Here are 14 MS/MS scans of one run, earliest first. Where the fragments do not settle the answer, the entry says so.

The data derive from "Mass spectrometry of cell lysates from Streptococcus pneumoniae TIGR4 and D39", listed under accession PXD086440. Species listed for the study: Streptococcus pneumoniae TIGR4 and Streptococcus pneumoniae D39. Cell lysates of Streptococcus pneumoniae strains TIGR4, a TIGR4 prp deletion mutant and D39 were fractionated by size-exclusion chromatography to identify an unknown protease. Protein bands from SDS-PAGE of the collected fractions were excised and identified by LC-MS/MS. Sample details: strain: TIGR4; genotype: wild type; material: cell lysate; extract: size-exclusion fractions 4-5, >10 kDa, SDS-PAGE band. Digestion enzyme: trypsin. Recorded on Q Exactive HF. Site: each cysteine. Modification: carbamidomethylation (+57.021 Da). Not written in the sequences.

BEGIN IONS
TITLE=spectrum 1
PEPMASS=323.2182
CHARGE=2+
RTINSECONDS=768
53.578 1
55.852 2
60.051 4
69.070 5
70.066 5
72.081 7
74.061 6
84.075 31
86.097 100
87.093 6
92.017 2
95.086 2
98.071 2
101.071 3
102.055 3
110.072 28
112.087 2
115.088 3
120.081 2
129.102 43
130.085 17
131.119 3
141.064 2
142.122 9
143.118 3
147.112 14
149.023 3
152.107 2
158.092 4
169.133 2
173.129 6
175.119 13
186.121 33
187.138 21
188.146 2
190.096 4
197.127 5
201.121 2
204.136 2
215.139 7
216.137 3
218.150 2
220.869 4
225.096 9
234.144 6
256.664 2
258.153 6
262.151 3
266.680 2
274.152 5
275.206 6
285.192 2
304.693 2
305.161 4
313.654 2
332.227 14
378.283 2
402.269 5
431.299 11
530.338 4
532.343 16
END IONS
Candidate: unassigned

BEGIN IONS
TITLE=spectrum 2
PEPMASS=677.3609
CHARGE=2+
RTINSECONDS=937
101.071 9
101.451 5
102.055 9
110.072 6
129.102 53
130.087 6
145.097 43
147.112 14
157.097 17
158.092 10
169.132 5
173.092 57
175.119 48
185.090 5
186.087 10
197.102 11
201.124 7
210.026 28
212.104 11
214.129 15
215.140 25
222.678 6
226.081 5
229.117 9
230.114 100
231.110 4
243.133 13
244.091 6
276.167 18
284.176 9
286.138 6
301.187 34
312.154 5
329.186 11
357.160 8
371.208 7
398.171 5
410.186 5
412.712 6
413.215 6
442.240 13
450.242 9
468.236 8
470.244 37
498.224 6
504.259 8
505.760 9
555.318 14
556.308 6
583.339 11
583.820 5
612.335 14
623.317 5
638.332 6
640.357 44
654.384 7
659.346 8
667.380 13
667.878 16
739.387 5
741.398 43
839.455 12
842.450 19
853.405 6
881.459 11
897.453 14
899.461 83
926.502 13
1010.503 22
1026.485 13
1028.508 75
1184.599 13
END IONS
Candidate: IENASGQVIASHK
Confidence in the match: 90%
Other candidates: -
Mass error: +1.8 ppm
Order not fixed by the main ion series: I1-E2, N3-A4, S5-Q7
Peak identities: Q immonium = 101.071, E immonium = 102.055, H immonium = 110.072, y1-H2O = 129.102, y1-NH3 = 130.087, y1 = 147.112, a2 = 215.140, b2 = 243.133, y2 = 284.176, a3 = 329.186, y3 = 371.208, y4 = 442.240, b5-NH3 = 498.224, y5 = 555.318, y6 = 654.384, y9 = 926.502

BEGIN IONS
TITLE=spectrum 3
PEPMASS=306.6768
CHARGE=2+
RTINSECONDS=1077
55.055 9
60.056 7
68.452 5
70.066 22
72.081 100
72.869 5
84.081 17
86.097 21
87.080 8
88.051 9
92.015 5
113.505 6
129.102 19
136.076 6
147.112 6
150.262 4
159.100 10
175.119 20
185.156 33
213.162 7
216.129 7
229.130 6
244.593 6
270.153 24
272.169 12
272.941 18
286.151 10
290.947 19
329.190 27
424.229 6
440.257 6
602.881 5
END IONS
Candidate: no confident match

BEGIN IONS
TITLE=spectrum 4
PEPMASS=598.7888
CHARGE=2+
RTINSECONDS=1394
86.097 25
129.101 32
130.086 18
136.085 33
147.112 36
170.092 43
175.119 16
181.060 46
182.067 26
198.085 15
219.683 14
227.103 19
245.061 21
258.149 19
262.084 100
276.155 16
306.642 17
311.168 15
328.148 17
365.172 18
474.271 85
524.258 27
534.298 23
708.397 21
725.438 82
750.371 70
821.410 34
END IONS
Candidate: no reliable match

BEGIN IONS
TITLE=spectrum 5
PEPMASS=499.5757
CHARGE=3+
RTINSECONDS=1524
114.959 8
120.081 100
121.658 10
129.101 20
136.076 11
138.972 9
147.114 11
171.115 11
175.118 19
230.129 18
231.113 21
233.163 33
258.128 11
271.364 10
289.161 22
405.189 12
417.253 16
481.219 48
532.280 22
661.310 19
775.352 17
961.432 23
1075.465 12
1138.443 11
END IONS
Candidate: QFFIGENEDKNR
Confidence in the match: 90%
Other candidates: -
Mass error: -0.2 ppm
Order not fixed by the main ion series: Q1-I4, G5-E8
Peak identities: F immonium = 120.081, y1 = 175.118, y2 = 289.161, b3-H2O = 405.189, y3 = 417.253, y8++ = 481.219, y4 = 532.280, y8 = 961.432

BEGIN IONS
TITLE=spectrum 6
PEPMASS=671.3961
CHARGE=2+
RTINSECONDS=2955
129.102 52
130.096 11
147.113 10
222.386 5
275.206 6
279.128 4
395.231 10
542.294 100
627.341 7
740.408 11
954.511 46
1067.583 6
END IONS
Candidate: RINENLVDLKK
Confidence in the match: 90%
Other candidates: -
Mass error: +0.0 ppm
Order not fixed by the main ion series: R1-L6, V7-D8
Peak identities: y1-H2O = 129.102, y1 = 147.113, y2 = 275.206, b6 = 740.408, b8 = 954.511, b9 = 1067.583

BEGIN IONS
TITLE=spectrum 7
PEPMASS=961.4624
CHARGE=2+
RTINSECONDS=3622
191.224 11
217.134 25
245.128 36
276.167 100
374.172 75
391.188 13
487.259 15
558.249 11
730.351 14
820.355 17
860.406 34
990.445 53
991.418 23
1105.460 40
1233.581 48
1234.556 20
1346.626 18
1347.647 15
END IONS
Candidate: TTPFEIKDGIEANDDTR
Confidence in the match: 90%
Other candidates: -
Mass error: +1.9 ppm
Order not fixed by the main ion series: P3-I6, G9-I10, E11-D14, T16-R17
Peak identities: int PF-CO = 217.134, int PF = 245.128, y2 = 276.167, y3-NH3 = 374.172, y3 = 391.188, b5-H2O = 558.249, y7 = 820.355, y15++ = 860.406, y9 = 990.445, y10 = 1105.460, y11 = 1233.581

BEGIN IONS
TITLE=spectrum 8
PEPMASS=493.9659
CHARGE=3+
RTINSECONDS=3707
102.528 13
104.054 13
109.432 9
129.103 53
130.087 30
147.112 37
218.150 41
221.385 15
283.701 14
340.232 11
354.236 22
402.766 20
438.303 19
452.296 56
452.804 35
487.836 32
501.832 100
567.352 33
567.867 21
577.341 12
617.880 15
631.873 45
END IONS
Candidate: RRPAILPVVMEAK
Confidence in the match: 99%
Other candidates: -
Mass error: +0.2 ppm
Order not fixed by the main ion series: R1-L6
Peak identities: M immonium = 104.054, y1-H2O = 129.103, y1-NH3 = 130.087, y1 = 147.112, y2 = 218.150, b6++ = 354.236, b7++ = 402.766, b8++ = 452.296, b9++ = 501.832, b10++ = 567.352, b11++ = 631.873

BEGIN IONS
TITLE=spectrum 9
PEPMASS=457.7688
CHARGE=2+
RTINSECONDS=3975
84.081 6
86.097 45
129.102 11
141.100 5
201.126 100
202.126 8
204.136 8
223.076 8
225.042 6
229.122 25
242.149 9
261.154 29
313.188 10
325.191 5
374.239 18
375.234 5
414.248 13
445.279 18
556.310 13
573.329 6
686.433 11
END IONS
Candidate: DLLQAIGGK
Confidence in the match: 99%
Other candidates: -
Mass error: -0.3 ppm
Order not fixed by the main ion series: D1-L2, G8-K9
Peak identities: K-NH3 immonium = 84.081, L/I immonium = 86.097, y1-H2O = 129.102, a2 = 201.126, y2 = 204.136, b2 = 229.122, int LQ = 242.149, y3 = 261.154, int LQA = 313.188, y4 = 374.239, y5 = 445.279, y6-NH3 = 556.310, y6 = 573.329

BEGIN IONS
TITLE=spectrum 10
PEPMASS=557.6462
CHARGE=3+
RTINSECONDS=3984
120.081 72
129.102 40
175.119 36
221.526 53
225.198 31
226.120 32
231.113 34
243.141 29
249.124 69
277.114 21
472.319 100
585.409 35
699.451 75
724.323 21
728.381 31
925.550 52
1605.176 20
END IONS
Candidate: EFINKNPENIAILR
Confidence in the match: 90%
Other candidates: -
Mass error: +1.0 ppm
Order not fixed by the main ion series: E1-F2, I3-N6, P7-E8, A11-L13
Peak identities: F immonium = 120.081, y1 = 175.119, a2 = 249.124, b2 = 277.114, y4 = 472.319, y5 = 585.409, y6 = 699.451, b6-H2O = 728.381, y8 = 925.550

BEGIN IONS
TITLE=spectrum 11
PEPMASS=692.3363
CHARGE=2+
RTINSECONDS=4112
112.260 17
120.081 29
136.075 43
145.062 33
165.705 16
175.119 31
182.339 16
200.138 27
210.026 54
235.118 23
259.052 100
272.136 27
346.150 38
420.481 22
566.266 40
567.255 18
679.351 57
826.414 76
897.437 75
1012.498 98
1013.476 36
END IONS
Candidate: SGNLDAFLNYNR
Confidence in the match: 99%
Other candidates: -
Mass error: +0.1 ppm
Order not fixed by the main ion series: S1-G2, N3-L4, D5-A6, N9-N11
Peak identities: F immonium = 120.081, Y immonium = 136.075, b2 = 145.062, y1 = 175.119, y2-NH3 = 272.136, y4 = 566.266, y5 = 679.351, y6 = 826.414, y8 = 1012.498

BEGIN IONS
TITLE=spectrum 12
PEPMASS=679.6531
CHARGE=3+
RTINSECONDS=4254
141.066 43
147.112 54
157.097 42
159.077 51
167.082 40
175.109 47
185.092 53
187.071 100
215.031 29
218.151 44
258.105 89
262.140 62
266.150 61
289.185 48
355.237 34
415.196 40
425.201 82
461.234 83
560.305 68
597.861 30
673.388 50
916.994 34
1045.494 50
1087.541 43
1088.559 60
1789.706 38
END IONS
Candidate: ADALSM[Oxidation]CGVAHEVAAIYDK
Confidence in the match: 90%
Other candidates: -
Mass error: +1.5 ppm
Order not fixed by the main ion series: A1-D2, L4-I16
Peak identities: y1 = 147.112, a2 = 159.077, b2 = 187.071, b3 = 258.105, y2 = 262.140, y3 = 425.201

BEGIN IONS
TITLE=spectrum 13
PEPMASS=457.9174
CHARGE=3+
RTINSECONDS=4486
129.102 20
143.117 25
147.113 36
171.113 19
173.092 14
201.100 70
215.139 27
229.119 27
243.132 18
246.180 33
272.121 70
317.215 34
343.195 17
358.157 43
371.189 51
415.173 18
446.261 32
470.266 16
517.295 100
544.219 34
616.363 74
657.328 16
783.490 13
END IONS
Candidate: IEDIDAVVAEAVK
Confidence in the match: 99%
Other candidates: -
Mass error: +0.8 ppm
Order not fixed by the main ion series: I1-E2, I4-V7
Peak identities: y1-H2O = 129.102, int AV-CO = 143.117, y1 = 147.113, int AV = 171.113, a2 = 215.139, int DI = 229.119, b2 = 243.132, y2 = 246.180, int AEA = 272.121, y3 = 317.215, b3 = 358.157, int VAEA = 371.189, y4 = 446.261, y5 = 517.295, y6 = 616.363

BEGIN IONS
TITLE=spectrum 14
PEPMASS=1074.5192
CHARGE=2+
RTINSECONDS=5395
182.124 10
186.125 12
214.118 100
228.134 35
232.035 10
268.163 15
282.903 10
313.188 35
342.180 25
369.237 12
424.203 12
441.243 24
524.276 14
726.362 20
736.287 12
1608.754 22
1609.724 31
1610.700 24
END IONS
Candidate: VNVQVPNFDDFFTTYDVK
Confidence in the match: 90%
Other candidates: -
Mass error: +1.3 ppm
Order not fixed by the main ion series: V1-N2, P6-F12, Y15-K18
Peak identities: a2 = 186.125, b2 = 214.118, int VQ = 228.134, b3 = 313.188, int NVQ = 342.180, b4 = 441.243, y4 = 524.276, y6 = 726.362, y13 = 1608.754